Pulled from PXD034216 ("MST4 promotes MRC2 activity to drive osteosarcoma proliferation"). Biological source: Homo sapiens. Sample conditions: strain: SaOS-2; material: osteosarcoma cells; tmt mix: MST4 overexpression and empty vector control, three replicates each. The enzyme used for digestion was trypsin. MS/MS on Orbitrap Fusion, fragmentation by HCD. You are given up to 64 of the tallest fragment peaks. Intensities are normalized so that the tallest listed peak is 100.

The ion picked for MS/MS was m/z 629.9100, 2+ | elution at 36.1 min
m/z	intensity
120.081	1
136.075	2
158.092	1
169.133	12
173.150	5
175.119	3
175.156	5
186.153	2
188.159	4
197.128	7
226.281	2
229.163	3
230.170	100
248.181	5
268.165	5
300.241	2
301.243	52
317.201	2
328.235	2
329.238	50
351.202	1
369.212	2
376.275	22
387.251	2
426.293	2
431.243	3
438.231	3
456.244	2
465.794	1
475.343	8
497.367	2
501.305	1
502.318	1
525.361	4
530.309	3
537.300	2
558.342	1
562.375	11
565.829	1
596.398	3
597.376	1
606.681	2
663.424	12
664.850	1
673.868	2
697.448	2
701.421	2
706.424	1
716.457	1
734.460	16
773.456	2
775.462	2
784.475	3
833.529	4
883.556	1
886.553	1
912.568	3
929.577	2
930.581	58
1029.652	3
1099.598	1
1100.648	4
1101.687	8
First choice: [TMT6plex]-VPVATSVK[TMT6plex]
Certainty: 99%
Next best: none
Elemental formula: C52[13C]8H105N11[15N]2O15 | Matched intensity: 81% | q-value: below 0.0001 | Neutral mass: 1257.805 Da | Order not fixed by the main ion series: none
Fragment ions: 376.275 = y1, 475.343 = y2, 562.375 = y3, 663.424 = y4, 734.460 = y5, 833.529 = y6, 930.581 = y7, 465.794 = y7²⁺, 329.238 = b1, 426.293 = b2, 525.361 = b3, 596.398 = b4, 697.448 = b5, 784.475 = b6, 912.568 = y7-H2O, 301.243 = a1, 497.367 = a3, 169.133 = internal PV-CO, 197.128 = internal PV, 268.165 = internal PVA, 369.212 = internal PVAT, 456.244 = internal PVATS, 230.170 = whole tag